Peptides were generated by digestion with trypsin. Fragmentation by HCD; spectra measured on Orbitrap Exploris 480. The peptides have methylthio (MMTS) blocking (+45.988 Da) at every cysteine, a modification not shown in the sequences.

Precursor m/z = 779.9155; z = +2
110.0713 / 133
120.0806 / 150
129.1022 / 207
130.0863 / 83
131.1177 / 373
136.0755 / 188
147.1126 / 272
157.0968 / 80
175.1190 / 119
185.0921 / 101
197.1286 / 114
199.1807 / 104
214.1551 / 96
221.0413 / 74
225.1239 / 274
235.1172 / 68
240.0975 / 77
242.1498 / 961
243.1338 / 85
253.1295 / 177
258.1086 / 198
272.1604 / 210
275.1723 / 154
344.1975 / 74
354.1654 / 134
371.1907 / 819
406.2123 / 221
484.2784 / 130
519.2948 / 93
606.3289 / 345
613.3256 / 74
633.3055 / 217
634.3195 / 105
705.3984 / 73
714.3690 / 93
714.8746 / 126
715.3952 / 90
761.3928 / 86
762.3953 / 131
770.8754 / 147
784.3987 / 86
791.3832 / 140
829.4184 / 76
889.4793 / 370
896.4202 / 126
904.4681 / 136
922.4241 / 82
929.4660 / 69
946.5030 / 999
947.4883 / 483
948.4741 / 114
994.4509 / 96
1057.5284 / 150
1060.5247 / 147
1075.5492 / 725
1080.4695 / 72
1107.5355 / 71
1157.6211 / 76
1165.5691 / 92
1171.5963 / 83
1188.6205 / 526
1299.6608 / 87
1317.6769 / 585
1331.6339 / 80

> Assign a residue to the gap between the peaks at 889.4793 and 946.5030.
With a residue mass of 57.0215, glycine (G) matches the gap of 57.0237.

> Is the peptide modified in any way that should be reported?
No reportable modification.

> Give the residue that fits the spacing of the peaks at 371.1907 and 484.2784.
Spacing 113.0877 -> leucine or isoleucine (L/I), residue mass 113.0841.

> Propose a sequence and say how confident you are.
LQEIEGPSVSIMQK
How sure: confident, 99%
Runners-up: -

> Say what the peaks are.
y1+ 147.11; y2+ 275.17; y3+ 406.21; y4+ 519.29; y5+ 606.33; y6+ 705.40; y8+ 889.48; y9+ 946.50; y10+ 1075.55; y11+ 1188.62; y12+ 1317.68; b2+ 242.15; b3+ 371.19; b4+ 484.28; b5+ 613.33; y1-H2O+ 129.10; y1-NH3+ 130.09; y9-NH3+ 929.47; y10-H2O+ 1057.53; y11-NH3+ 1171.60; y12-H2O+ 1299.66; y13-H2O++ 714.37; b2-NH3+ 225.12; b3-NH3+ 354.17; a2+ 214.16; int PS-CO 157.10; int PS 185.09; int QE-H2O 240.10; int EI 243.13; int QE 258.11; y13-H2O++ iso1 714.87

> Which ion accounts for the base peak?
That peak, m/z 946.5030, is y9+: the last 9 residues (GPSVSIMQK), charge 1+.

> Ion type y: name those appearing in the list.
y1, y2, y3, y4, y5, y6, y8, y9, y10, y11 and y12.

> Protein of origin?
Collagen alpha-1(XIV) chain (Col14a1, A6HRH1), residues 989 to 1002.